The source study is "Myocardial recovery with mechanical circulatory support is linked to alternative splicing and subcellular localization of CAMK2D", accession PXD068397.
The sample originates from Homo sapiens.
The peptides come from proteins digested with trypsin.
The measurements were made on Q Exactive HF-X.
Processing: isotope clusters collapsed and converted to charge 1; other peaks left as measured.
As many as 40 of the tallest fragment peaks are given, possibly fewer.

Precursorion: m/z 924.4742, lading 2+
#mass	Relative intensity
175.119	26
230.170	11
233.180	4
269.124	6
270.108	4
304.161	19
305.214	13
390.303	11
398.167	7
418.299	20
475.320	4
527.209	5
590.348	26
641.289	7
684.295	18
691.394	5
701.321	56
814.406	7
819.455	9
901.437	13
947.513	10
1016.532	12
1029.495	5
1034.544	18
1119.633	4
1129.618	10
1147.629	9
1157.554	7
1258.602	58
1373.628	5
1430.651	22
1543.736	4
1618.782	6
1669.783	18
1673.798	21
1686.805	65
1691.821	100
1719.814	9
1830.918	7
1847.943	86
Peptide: (tmtpro)-LGDTQQSIPGNEER, confident
Modified residues: a TMTpro tag on the N-terminus
Mass error: -0.4 ppm
Intensity explained: 66%
Bond coverage: 10 of 13
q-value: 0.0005
Protein: E3 ubiquitin-protein ligase TRIM21 (TRIM21, P19474)
Location: 311-324
Species: Homo sapiens
Annotation: 175.119 is y1; 269.124 is PGN internal; 304.161 is y2; 305.214 is tag ion; 390.303 is a1; 398.167 is PGNE internal; 418.299 is b1; 475.320 is b2; 527.209 is PGNEE internal; 590.348 is b3; 684.295 is y6-NH3; 691.394 is b4; 701.321 is y6; 814.406 is y7; 819.455 is b5; 901.437 is y8; 947.513 is b6; 1016.532 is b7-H2O; 1029.495 is y9; 1034.544 is b7; 1119.633 is a8; 1129.618 is b8-H2O; 1147.629 is b8; 1157.554 is y10; 1258.602 is y11; 1373.628 is y12; 1430.651 is y13; 1847.943 is p